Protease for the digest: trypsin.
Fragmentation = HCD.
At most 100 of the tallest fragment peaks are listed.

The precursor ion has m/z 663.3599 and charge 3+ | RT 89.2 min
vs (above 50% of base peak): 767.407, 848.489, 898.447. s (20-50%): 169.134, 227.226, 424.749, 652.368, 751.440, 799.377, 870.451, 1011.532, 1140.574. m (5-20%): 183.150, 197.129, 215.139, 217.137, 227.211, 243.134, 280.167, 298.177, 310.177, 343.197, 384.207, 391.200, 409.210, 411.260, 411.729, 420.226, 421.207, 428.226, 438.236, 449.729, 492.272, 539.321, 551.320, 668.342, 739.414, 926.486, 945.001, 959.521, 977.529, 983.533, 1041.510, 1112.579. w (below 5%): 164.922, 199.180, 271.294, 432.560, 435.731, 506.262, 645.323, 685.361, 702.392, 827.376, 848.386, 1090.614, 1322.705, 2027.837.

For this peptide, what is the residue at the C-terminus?
K = lysine.

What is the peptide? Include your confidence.
VN(deam)GRPLEMIEPVTLQYK
Confidence: strong, 95%

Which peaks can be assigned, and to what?
169.134 internal PV-CO
197.129 internal PV
215.139 internal TL
243.134 internal LE
280.167 internal PVT-H2O
298.177 internal PVT
310.177 y2
343.197 internal TLQ
384.207 b7^2
411.260 internal PVTL
420.226 y3-H2O
421.207 y3-NH3
424.749 y7^2
428.226 b4
438.236 y3
449.729 b8^2
506.262 internal TLQY
539.321 internal PVTLQ
551.320 y4
652.368 y5
739.414 a7
751.440 y6
767.407 b7
848.489 y7
870.451 a8
898.447 b8
945.001 y16^2
959.521 y8-H2O
977.529 y8
983.533 a9
1011.532 b9
1090.614 y9
1112.579 a10
1140.574 b10

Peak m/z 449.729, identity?
The ion b8^2 accounts for m/z 449.729: the first 8 residues (VNGRPLEM), charge 2+.

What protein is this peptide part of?
Small ribosomal subunit protein uS9 (rps16, Q1LWH1), residues 34 to 50.